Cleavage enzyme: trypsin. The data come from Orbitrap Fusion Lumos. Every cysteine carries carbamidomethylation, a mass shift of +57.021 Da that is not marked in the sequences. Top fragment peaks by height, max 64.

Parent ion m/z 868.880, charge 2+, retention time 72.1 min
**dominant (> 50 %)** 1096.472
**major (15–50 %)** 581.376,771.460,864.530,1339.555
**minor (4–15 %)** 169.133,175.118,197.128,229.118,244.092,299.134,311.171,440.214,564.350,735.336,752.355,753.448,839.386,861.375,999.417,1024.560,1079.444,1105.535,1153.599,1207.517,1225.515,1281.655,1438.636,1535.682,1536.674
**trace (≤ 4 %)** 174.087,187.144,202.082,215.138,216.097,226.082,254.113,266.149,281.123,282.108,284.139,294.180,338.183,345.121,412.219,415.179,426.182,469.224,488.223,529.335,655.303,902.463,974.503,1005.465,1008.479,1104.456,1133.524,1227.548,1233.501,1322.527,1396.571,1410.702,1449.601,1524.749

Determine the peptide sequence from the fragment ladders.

From precursor m/z 868.880 and charge 2+, the neutral mass comes to 1735.745 Da.

The y series is read from the C-terminus and starts from water plus a proton (19.018):
y1 175.118: +156.100 = R
y2 338.183: +163.065 = Y
y3 469.224: +131.041 = M
y4 655.303: +186.079 = W
y5 752.355: +97.052 = P
y6 839.386: +87.031 = S
y7 999.417: +160.031 = C(+57.02)
y8 1096.472: +97.055 = P
y9 1225.515: +129.043 = E
y10 1339.555: +114.040 = N
y11 1438.636: +99.081 = V
y12 1535.682: +97.046 = P
From the last y ion up to MH+: 201.07 = a gap that could be N + S

Take a proton (1.007) as the start and read the b series from the N-terminus:
b2 202.082: +201.075 = a gap that could be N + S
b3 299.134: +97.052 = P

Putting the steps together: {201.075}PVNEPCSPWMYR. This is not a full sequence.

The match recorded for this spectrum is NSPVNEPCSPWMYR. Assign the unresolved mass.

The gap of 201.075 is NS, calculated 201.075.
Its calculated mass is 1735.745 Da, and the precursor gives 1735.745.

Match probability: 0.99
Fragment ions: {"1096.472": "y8", "1339.555": "y10", "169.133": "int PV-CO", "1225.515": "y9", "311.171": "int PVN", "752.355": "y5", "839.386": "y6", "175.118": "y1", "999.417": "y7", "197.128": "int PV", "1438.636": "y11", "440.214": "int PVNE", "244.092": "int NE", "299.134": "b3", "1079.444": "y8-NH3", "1536.674": "y12 M+1", "735.336": "y5-NH3", "1535.682": "y12", "1322.527": "y10-NH3", "469.224": "y3", "284.139": "int PW", "174.087": "a2", "202.082": "b2", "226.082": "int NE-H2O", "338.183": "y2", "345.121": "int PCS", "655.303": "y4", "281.123": "b3-H2O", "415.179": "int PWM", "282.108": "b3-NH3", "216.097": "int NE-CO"}